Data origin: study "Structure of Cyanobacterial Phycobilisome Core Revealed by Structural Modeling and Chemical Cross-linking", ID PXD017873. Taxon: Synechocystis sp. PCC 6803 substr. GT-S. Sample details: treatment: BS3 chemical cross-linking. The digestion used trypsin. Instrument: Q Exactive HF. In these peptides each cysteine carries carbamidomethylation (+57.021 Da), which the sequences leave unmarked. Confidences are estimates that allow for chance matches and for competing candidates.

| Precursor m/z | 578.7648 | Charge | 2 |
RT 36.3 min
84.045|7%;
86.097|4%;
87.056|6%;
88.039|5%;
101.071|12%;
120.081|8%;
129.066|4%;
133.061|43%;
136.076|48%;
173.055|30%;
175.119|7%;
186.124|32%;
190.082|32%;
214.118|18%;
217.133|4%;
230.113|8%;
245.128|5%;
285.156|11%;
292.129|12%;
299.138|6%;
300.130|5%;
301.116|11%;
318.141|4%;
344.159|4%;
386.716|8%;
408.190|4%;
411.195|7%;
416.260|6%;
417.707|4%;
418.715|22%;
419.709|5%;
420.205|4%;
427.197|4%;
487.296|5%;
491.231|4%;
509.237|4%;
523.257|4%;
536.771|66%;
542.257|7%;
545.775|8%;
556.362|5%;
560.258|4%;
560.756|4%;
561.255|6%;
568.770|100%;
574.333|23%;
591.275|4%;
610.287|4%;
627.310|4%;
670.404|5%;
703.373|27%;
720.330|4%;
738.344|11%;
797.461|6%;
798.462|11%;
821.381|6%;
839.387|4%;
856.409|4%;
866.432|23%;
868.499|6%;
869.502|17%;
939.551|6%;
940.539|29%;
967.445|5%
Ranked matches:
1) FPYTTQTQGN (confident, 99%)
Chemical formula: C51H73N13O18 | Error: -4.0 ppm | Matched intensity: 33% | Cleavages seen: 8 of 9 | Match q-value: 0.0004 | Organism: Synechocystis sp. | Order taken from the database: F1-P2
Peaks accounted for: 84.045 (Imm-Q-NH3), 87.056 (Imm-N), 101.071 (Imm-Q), 120.081 (Imm-F), 133.061 (y1), 136.076 (Imm-Y), 173.055 (y2-NH3), 190.082 (y2), 217.133 (a2), 245.128 (b2), 300.130 (y3-H2O), 301.116 (y3-NH3), 318.141 (y3), 408.190 (b3), 491.231 (b4-H2O), 509.237 (b4), 591.275 (int PYTTQ), 610.287 (b5), 720.330 (b6-H2O), 738.344 (b6), 821.381 (b7-H2O), 839.387 (b7), 967.445 (b8)